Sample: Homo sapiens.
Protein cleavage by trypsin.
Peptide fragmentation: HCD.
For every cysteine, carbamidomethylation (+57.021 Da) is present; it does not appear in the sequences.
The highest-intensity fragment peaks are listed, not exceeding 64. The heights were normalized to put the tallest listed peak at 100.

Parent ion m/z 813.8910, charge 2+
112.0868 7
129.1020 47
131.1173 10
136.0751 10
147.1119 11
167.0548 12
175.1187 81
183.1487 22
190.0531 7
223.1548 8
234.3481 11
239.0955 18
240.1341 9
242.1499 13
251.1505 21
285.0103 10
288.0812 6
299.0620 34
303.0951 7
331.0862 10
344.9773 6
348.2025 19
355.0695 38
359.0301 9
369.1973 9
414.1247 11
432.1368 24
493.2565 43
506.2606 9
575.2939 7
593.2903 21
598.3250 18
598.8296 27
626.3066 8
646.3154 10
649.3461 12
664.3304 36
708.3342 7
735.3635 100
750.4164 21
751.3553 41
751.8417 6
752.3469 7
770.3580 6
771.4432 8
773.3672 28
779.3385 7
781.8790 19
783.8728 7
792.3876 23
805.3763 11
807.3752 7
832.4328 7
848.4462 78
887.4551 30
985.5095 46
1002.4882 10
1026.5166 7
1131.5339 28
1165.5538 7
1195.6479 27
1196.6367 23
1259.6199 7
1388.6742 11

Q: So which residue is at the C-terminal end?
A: Arginine, symbol R.

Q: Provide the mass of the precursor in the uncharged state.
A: In daltons, 1625.767, from (m/z − 1.00728) × 2.

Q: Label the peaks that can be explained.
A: immonium R-17 (112.0868); y1 (175.1187); internal-LH-28 (223.1548); internal-LH (251.1505); a3 (303.0951); b3 (331.0862); internal-PLH (348.2025); y3 (369.1973); b4-18 (414.1247); b4 (432.1368); y9^2 (493.2565); y4 (506.2606); y5 (593.2903); y11^2 (598.3250); y11^2 M+1 (598.8296); y6-18 (646.3154); y6 (664.3304); y7 (735.3635); b7 (779.3385); parent-17^2 (805.3763); y8 (848.4462); y9 (985.5095); y11 (1195.6479)

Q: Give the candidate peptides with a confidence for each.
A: (+43.01)-GDDTPLHLAASHGHR [99%]

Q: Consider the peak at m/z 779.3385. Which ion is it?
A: The ion b7 accounts for m/z 779.3385: the first 7 residues (GDDTPLH), charge 1+.

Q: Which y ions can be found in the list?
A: y1, y3, y4, y5, y6, y7, y8, y9 and y11.

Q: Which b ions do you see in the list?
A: b3, b4 and b7.

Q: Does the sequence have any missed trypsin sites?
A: Missed cleavages: none.